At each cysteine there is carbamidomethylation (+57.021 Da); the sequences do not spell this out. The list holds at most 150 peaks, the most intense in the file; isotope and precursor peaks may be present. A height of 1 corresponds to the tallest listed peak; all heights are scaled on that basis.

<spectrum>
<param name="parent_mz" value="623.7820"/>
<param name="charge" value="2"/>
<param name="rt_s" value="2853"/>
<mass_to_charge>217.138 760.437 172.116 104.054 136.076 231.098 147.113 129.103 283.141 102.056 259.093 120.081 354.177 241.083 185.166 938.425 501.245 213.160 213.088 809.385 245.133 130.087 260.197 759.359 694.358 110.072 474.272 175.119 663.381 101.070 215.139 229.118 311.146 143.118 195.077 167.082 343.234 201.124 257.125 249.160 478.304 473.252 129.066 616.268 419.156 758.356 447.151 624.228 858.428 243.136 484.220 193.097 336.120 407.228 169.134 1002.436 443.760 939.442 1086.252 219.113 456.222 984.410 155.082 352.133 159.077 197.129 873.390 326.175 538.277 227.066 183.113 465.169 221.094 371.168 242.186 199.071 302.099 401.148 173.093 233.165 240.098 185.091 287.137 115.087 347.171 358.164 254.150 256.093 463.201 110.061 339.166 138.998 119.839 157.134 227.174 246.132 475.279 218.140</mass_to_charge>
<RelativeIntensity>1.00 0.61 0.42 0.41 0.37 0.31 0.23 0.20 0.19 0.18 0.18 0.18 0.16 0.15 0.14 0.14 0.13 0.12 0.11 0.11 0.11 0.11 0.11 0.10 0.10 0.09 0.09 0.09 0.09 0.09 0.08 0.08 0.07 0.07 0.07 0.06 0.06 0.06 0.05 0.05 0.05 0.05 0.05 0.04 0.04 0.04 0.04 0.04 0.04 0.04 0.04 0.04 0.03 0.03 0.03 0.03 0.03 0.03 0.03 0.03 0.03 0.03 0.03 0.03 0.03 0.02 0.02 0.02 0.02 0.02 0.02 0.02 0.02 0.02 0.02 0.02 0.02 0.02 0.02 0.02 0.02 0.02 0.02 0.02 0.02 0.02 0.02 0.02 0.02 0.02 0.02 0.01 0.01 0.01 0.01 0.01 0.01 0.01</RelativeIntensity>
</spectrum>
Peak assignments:
147.113 → y1
260.197 → y2
407.228 → y3
538.277 → y4
758.356 → y6
873.390 → y7
1002.436 → y8
245.133 → b2
129.103 → y1-H2O
130.087 → y1-NH3
242.186 → y2-H2O
343.234 → y3-CH4SO
474.272 → y4-CH4SO
694.358 → y6-CH4SO
371.168 → y6-NH3^2
809.385 → y7-CH4SO
984.410 → y8-H2O
217.138 → a2
302.099 → EDG internal
336.120 → DGY internal
352.133 → GYM internal
358.164 → LED internal
102.056 → Imm-E
104.054 → Imm-M
136.076 → Imm-Y
218.140 → a2+i
475.279 → y4-CH4SO+i
Putative IDs:
* MLEDGYMM(ox)LK 75%
* MLEDGYM(ox)MLK 20%
Protein: Electron transfer flavoprotein alpha/beta-subunit N-terminal domain-containing protein (HMPREF9195_00089, A0AA87NU80)
Residues: 161-170
Neutral mass: 1245.549 Da

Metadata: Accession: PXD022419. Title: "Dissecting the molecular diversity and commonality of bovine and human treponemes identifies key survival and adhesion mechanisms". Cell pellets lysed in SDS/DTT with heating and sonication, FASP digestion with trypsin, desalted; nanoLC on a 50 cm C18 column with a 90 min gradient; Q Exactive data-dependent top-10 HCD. Sample details: material: cell pellet. Peptides were produced with trypsin as the protease. Tandem mass spectra were obtained on Q Exactive.